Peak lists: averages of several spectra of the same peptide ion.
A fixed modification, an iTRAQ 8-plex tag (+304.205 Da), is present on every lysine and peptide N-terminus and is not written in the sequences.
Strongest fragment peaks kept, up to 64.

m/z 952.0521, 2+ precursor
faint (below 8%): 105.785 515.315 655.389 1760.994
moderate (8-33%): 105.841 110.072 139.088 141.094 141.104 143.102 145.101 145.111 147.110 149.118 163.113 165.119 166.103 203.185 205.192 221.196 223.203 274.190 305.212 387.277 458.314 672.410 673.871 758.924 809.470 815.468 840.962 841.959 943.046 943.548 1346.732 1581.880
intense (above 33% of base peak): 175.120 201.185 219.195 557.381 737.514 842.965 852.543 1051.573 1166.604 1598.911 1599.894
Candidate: KN[+0.9840]NQHDVAIVR
Conf.: 0.99
Lower-ranked matches: nothing close
Matched intensity: 52% | Bonds covered: 9 of 10 | Protein match: 2-oxoglutarate dehydrogenase E1 component (sucA, P0AFG3) | Residues: 834-844 | Protein's organism: Escherichia coli | Order not shown by the fragments: N3-Q4
Peak annotations: [(110.072, "Imm-H"), (175.120, "y1"), (274.190, "y2"), (305.212, "cleaved tag"), (387.277, "y3"), (458.314, "y4"), (557.381, "y5"), (655.389, "y6-NH3"), (672.410, "y6"), (673.871, "b6++"), (737.514, "b1"), (758.924, "b8++"), (809.470, "y7"), (815.468, "b9++"), (852.543, "b2"), (943.046, "parent-H2O++"), (943.548, "parent-NH3++"), (1051.573, "y9"), (1166.604, "y10"), (1346.732, "b6")]

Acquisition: Organism of origin: Escherichia coli. The data were collected using HCD fragmentation.